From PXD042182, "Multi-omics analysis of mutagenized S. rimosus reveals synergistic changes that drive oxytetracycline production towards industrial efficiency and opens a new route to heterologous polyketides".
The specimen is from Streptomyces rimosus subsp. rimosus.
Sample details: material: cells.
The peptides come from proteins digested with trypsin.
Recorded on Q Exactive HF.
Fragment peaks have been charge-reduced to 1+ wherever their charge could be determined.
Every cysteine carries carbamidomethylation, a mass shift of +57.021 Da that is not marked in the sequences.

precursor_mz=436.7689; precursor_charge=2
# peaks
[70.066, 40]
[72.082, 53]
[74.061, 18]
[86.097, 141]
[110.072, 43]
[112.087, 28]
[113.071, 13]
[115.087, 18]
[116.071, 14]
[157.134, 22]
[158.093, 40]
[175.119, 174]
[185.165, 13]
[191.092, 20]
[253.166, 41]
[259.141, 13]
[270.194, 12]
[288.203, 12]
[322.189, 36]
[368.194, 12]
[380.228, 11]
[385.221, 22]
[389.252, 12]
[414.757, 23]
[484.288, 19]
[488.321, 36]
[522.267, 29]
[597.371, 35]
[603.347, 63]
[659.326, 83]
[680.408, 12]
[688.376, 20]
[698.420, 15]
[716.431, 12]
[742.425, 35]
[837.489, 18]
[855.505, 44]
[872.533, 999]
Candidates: {"LRDVLTR": "99%"}
Modified residues: none
Elemental formula: C37H69N13O11
Intensity explained: 80%
Explained peaks: immonium V (72.08); immonium T (74.06); immonium L/I (86.10); immonium R-NH3 (112.09); y1-NH3 (158.09); y1 (175.12); b2-NH3 (253.17); y2-NH3 (259.14); b2 (270.19); b3-NH3 (368.19); y6²⁺ (380.23); b3 (385.22); y3 (389.25); b4 (484.29); y4 (488.32); b5 (597.37); y5 (603.35); b6-H2O (680.41); b6 (698.42); y6-NH3 (742.43); parent (872.53)